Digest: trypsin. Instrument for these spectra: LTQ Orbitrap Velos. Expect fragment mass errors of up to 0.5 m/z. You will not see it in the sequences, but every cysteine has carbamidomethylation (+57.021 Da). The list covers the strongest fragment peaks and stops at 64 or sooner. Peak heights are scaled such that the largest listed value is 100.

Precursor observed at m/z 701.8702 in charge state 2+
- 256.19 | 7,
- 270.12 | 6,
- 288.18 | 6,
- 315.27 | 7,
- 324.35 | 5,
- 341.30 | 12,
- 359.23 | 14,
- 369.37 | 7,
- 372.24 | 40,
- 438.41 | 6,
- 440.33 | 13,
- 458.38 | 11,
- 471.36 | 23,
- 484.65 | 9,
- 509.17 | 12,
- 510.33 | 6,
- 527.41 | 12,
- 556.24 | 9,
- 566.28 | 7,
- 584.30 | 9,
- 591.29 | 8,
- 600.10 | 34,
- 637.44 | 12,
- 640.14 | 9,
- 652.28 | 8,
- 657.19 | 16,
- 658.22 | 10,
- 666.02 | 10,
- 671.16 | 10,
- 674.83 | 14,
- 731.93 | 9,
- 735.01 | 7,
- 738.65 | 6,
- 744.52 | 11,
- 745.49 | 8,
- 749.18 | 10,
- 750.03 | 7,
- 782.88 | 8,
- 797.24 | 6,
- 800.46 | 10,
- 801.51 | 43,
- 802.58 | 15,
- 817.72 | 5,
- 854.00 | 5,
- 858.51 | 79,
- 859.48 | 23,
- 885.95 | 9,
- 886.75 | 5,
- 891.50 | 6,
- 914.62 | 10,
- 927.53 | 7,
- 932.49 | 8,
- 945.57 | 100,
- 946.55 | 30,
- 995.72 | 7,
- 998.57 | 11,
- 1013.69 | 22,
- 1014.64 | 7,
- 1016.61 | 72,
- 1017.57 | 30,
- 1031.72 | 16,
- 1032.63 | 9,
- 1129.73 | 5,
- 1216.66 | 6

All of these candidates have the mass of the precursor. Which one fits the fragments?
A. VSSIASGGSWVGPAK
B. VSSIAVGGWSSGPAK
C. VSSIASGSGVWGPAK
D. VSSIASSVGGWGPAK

A
Compare the matched b and y ions: 16 for A, 12 for B, 13 for C and 11 for D.

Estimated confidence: confident
Marked peaks: 315.27 -> y(3) | 372.24 -> y(4) | 471.36 -> y(5) | 744.52 -> y(7) | 801.51 -> y(8) | 858.51 -> y(9) | 945.57 -> y(10) | 1016.61 -> y(11) | 1129.73 -> y(12) | 1216.66 -> y(13) | 458.38 -> b(5) | 932.49 -> b(10) | 1031.72 -> b(11) | 927.53 -> y(10)-H2O | 998.57 -> y(11)-H2O | 600.10 -> y(13)-H2O^2 | 256.19 -> b(3)-H2O | 369.37 -> b(4)-H2O | 440.33 -> b(5)-H2O | 527.41 -> b(6)-H2O | 584.30 -> b(7)-H2O | 359.23 -> a(4) | 802.58 -> y(8) M+1 | 859.48 -> y(9) M+1 | 946.55 -> y(10) M+1 | 1017.57 -> y(11) M+1 | 1032.63 -> b(11) M+1